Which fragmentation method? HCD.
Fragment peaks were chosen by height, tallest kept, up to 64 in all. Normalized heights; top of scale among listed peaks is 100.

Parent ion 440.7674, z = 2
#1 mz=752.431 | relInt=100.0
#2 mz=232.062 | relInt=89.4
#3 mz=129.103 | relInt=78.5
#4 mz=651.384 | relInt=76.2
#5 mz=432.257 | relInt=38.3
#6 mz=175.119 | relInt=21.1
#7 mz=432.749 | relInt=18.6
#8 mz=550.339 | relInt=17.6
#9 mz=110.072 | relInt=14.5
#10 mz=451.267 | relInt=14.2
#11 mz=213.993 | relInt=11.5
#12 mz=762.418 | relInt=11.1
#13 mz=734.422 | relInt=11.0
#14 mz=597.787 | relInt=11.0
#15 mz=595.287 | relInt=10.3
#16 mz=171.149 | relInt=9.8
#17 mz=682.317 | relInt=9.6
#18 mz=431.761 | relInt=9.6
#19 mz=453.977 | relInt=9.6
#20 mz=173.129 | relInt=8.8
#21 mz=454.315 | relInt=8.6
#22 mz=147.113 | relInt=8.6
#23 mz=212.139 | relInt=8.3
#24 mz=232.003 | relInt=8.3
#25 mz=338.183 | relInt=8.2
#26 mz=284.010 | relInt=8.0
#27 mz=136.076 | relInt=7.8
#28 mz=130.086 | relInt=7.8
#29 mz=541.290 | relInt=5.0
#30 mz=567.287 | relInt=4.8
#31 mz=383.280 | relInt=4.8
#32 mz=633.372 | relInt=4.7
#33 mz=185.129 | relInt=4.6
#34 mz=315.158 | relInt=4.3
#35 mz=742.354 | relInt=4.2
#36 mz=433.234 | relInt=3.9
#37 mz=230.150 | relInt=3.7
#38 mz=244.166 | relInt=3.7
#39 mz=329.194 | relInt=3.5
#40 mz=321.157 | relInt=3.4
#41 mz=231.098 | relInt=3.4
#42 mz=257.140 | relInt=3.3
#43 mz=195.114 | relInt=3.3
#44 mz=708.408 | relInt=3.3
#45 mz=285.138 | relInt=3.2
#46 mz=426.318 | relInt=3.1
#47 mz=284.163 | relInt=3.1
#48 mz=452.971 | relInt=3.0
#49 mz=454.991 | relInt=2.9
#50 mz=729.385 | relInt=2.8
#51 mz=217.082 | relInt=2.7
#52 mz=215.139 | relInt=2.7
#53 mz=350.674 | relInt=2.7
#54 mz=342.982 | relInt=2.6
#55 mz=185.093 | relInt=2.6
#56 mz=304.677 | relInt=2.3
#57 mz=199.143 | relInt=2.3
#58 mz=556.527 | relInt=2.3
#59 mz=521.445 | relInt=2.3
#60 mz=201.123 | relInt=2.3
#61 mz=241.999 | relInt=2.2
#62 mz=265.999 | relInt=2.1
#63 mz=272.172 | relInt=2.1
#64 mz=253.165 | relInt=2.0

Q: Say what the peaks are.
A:
175.12: y1
338.18: y2
451.27: y3
550.34: y4
651.38: y5
752.43: y6
230.15: b2
321.16: y2-NH3
633.37: y5-H2O
734.42: y6-H2O
212.14: b2-H2O
431.76: prec-H2O^2
432.26: prec-NH3^2
173.13: internal TV-CO
201.12: internal TV
136.08: immonium Y

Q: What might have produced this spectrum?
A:
1. KTTVLYR (confidence 99%)

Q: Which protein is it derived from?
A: ADP-ribosylation factor-like protein 4A (ARL4A, P40617), residues 33 to 39 (not unique: other genes encoding it, 1).

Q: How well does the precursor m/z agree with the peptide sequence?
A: The error is +2.8 ppm, given a calculated m/z of 440.7662.

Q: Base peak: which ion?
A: The annotation at m/z 752.431 is y6, which stands for the last 6 residues (TTVLYR), charge 1+.